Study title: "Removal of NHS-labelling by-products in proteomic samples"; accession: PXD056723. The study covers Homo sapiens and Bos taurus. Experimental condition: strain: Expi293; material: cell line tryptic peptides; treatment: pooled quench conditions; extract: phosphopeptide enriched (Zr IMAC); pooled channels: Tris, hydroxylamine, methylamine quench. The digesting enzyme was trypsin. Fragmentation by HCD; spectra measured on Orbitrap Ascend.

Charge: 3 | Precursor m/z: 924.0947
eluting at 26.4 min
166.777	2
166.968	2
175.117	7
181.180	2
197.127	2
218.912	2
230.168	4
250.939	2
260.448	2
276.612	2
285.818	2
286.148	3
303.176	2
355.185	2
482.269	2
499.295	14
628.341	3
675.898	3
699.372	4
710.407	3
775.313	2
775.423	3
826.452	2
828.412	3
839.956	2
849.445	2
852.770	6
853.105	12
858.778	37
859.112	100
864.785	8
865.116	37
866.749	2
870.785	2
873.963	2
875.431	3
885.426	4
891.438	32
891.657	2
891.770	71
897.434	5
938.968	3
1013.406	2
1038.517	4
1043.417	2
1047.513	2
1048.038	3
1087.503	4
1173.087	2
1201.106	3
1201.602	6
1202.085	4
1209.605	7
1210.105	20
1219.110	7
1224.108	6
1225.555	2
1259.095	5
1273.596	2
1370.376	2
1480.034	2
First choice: [+304.2071]-K[+304.2071]QAREES[+79.9663]EES[+79.9663]EAEPVQR
Estimated probability: 0.99
Mods: a TMTpro tag on the N-terminus, a TMTpro tag on K1, phosphorylation on S7 and phosphorylation on S10
Molecular formula: C96[13C]14H184N28[15N]4O46P2
Calculated mass: 2769.2869 Da
Precursor error: -8.9 ppm
Matched intensity: 32%
Backbone bonds with an ion: 7 of 16
Source protein: HIRA-interacting protein 3 (HIRIP3, Q9BW71)
Organism: Homo sapiens
Precursor neutral mass: 2769.262 Da
Order not fixed by the main ion series: K1-E6, S7-S10, P14-V15
Peaks accounted for: {"175.117": "y1", "303.176": "y2", "499.295": "y4", "628.341": "y5", "699.372": "y6", "828.412": "y7", "675.898": "b6²⁺", "286.148": "y2-NH3", "482.269": "y4-NH3", "897.434": "y8-H3PO4", "710.407": "b7-H3PO4²⁺", "1087.503": "b13-H3PO4²⁺", "1225.555": "b15-H2O²⁺", "891.438": "prec-H3PO4³⁺", "891.770": "prec-H3PO4³⁺+i"}